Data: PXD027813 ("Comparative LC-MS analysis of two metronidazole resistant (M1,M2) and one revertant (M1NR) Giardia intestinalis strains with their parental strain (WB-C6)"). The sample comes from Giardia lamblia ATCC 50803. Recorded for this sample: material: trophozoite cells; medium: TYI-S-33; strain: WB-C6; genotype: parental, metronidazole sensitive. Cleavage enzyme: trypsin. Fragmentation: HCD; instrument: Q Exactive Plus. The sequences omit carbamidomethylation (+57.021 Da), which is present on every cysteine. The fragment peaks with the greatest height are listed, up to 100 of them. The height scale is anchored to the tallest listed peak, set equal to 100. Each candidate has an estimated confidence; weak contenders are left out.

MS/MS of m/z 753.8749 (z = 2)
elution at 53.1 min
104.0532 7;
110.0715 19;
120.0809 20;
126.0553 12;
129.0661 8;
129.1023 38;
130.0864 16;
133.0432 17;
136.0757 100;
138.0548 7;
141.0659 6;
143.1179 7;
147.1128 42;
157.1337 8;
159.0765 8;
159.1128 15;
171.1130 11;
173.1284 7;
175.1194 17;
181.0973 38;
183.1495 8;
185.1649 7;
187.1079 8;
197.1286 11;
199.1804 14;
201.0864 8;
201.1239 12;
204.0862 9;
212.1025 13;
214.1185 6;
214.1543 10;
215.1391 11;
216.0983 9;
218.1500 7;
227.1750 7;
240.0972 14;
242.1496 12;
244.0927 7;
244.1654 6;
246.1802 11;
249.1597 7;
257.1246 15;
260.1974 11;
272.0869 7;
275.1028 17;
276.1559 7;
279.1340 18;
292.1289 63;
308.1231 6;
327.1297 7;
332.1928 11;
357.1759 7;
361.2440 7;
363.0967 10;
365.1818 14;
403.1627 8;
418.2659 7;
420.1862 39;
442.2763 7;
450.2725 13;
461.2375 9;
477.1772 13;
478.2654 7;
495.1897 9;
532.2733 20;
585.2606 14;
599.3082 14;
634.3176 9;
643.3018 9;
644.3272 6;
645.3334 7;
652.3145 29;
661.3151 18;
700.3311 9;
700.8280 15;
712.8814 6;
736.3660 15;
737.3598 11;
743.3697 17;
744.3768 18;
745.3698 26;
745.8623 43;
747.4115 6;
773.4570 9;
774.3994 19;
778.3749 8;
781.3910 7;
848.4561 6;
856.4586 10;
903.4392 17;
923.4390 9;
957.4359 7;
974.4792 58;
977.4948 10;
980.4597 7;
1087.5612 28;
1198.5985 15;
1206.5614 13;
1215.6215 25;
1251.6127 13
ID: YQQIAELEAENAK - 99%
Molecular formula: C65H103N17O24 | Explained intensity: 40% | Cleavages seen: 11 of 12 | Observed mass: 1505.735 Da | Termini: one end was not made by the enzyme | Order not shown by the fragments: Y1-Q2
Labelled peaks:
y1 147.1128
y2 218.1500
y3 332.1928
y4 461.2375
y5 532.2733
y6 661.3151
y7 774.3994
y8 903.4392
y9 974.4792
y10 1087.5612
y11 1215.6215
b2 292.1289
b3 420.1862
y1-H2O 129.1023
y1-NH3 130.0864
y2-NH3 201.1239
y6-H2O 643.3018
y11-NH3 1198.5985
y11-H2O 2+ 599.3082
b2-NH3 275.1028
b3-NH3 403.1627
imm Y 136.0757